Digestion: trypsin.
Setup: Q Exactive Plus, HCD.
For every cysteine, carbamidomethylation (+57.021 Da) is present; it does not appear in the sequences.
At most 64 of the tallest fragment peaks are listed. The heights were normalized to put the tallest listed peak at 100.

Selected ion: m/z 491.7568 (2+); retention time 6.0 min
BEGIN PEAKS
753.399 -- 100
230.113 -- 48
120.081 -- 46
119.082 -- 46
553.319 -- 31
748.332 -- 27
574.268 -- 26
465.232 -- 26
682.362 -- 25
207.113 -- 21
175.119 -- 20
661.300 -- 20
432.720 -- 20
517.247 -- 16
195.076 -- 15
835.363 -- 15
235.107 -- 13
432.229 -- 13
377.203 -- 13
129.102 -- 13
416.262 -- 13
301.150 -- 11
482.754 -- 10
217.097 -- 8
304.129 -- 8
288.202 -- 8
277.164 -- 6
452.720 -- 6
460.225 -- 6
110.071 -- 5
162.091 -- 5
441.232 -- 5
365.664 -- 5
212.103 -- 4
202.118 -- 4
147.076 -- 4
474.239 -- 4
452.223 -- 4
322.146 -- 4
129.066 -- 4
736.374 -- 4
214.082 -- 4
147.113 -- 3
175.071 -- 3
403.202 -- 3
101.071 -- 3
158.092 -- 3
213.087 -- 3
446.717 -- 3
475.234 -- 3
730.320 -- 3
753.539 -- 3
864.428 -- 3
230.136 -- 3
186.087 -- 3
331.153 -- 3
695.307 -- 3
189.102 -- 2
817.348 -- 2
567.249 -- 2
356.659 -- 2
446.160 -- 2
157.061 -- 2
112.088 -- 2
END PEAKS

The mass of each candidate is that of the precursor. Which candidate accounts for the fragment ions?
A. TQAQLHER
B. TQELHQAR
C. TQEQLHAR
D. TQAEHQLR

D, i.e. TQAEHQLR.

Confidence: near certain
Ion assignments:
| m/z | ion |
|---|---|
| 753.40 | y6+ |
| 230.11 | b2+ |
| 553.32 | y4+ |
| 682.36 | y5+ |
| 175.12 | y1+ |
| 432.72 | y7-NH3++ |
| 432.23 | y7-H2O++ |
| 377.20 | y6++ |
| 416.26 | y3+ |
| 301.15 | b3+ |
| 482.75 | precursor-H2O++ |
| 288.20 | y2+ |
| 277.16 | y4++ |
| 110.07 | H immonium |
| 441.23 | y7++ |
| 212.10 | b2-H2O+ |
| 202.12 | a2+ |
| 736.37 | y6-NH3+ |
| 101.07 | Q immonium |
| 158.09 | y1-NH3+ |
| 213.09 | b2-NH3+ |
| 864.43 | y7-NH3+ |
| 695.31 | b6+ |
| 567.25 | b5+ |
| 112.09 | R-NH3 immonium |